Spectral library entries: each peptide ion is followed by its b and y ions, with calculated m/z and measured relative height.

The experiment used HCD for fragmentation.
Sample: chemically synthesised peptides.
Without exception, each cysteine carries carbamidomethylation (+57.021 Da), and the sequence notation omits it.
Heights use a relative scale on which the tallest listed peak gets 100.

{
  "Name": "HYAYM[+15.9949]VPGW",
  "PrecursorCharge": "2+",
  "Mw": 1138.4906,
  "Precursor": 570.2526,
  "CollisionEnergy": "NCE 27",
  "mz": [205.097,262.119,301.130,341.636,359.171,372.167,391.171,439.697,458.240,535.230,682.265,781.334],
  "h": [48,12,8,11,100,3,1,1,5,8,24,61],
  "assignment": ["y1+","y2+","b2+","b5++","y3+","b3+","b6++","b7++","y4+","b4+","b5+","b6+"]
}

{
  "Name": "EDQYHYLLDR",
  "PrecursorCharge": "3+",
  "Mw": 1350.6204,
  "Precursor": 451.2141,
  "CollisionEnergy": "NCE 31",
  "mz": [175.119,202.119,245.077,290.146,340.192,373.135,403.230,408.722,490.253,516.314,554.283,611.796,673.258,679.377,816.436,979.500],
  "h": [59,2,2,34,1,1,88,68,23,58,3,11,2,100,19,4],
  "assignment": ["y1+","y3++","b2+","y2+","y5++","b3+","y3+","y6++","y7++","y4+","y8++","y9++","b5+","y5+","y6+","y7+"]
}

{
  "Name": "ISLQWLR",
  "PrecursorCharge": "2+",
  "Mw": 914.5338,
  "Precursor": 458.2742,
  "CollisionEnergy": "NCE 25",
  "mz": [175.119,201.123,288.203,301.674,314.207,358.216,401.732,442.266,474.282,602.341,628.345,715.425,741.429,802.457],
  "h": [8,34,7,3,1,16,2,2,35,47,1,67,1,100],
  "assignment": ["y1+","b2+","y2+","y4++","b3+","y5++","y6++","b4+","y3+","y4+","b5+","y5+","b6+","y6+"]
}

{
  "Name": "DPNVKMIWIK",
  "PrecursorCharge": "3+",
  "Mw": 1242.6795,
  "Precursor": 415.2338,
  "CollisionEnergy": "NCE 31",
  "mz": [147.113,213.087,260.197,327.130,409.751,426.198,446.276,516.307,554.293,559.360,564.834,685.334,690.401,818.496],
  "h": [100,18,58,15,5,12,67,18,7,35,11,7,33,13],
  "assignment": ["y1+","b2+","y2+","b3+","y6++","b4+","y3+","y8++","b5+","y4+","y9++","b6+","y5+","y6+"]
}

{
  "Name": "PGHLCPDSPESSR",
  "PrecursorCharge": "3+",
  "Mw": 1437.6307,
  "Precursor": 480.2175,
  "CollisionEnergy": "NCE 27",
  "mz": [155.081,175.119,283.131,288.143,292.140,331.658,331.659,349.183,389.171,389.172,405.224,432.687,437.699,478.226,517.714,565.255,575.278,662.308,662.310,777.335,777.337,864.367,874.390],
  "h": [7,5,9,76,18,17,17,19,42,42,21,25,30,28,6,55,100,33,33,25,25,21,15],
  "assignment": ["b2+","y1+","b5++","y5++","b3+","b6++","y6++","y3+","b7++","y7++","b4+","b8++","y8++","y4+","y9++","b5+","y5+","b6+","y6+","b7+","y7+","b8+","y8+"]
}

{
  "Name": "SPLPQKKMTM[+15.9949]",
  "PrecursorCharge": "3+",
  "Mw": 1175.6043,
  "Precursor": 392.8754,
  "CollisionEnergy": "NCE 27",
  "mz": [166.053,185.092,267.101,298.176,391.699,440.225,455.763,496.767,506.286,526.236,545.293,654.331,782.390,879.443],
  "h": [10,13,4,3,2,100,5,39,34,6,25,7,6,20],
  "assignment": ["y1+","b2+","y2+","b3+","y6++","y7++","b8++","y8++","b9++","y4+","y9++","y5+","y6+","y7+"]
}

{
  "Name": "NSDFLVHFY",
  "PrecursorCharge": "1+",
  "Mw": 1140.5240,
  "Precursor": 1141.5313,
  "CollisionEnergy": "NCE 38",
  "mz": [182.081,202.082,317.109,329.150,464.178,466.208,565.277,577.262,676.330,813.389],
  "h": [3,91,100,19,62,35,2,28,4,4],
  "assignment": ["y1+","b2+","b3+","y2+","b4+","y3+","y4+","b5+","b6+","b7+"]
}

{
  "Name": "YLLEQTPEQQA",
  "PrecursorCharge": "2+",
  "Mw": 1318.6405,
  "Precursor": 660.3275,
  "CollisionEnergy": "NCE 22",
  "mz": [218.114,277.155,346.172,390.239,519.281,572.267,647.340,673.315,748.388,801.374,930.416,974.483,1102.542],
  "h": [32,24,12,17,13,100,36,41,70,12,13,17,43],
  "assignment": ["y2+","b2+","y3+","b3+","b4+","y5+","b5+","y6+","b6+","y7+","y8+","b8+","b9+"]
}

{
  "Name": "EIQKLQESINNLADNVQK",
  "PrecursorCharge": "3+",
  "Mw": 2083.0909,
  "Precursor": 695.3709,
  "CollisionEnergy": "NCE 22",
  "mz": [147.113,243.134,275.171,371.193,451.241,478.756,488.283,499.287,508.262,535.298,564.804,592.320,603.310,608.320,649.341,672.841,674.347,705.883,740.430,787.431,857.460,901.474,905.471,921.489,956.505,1015.517,1069.589],
  "h": [15,17,6,4,5,12,9,6,11,8,5,16,21,5,31,7,100,40,6,18,9,19,8,18,7,23,8],
  "assignment": ["y1+","b2+","y2+","b3+","y8++","b8++","y4+","b4+","y9++","b9++","y10++","b10++","y5+","y11++","b11++","y12++","y6+","b12++","b6+","y7+","y15++","y8+","b16++","y16++","b8+","y9+","b9+"]
}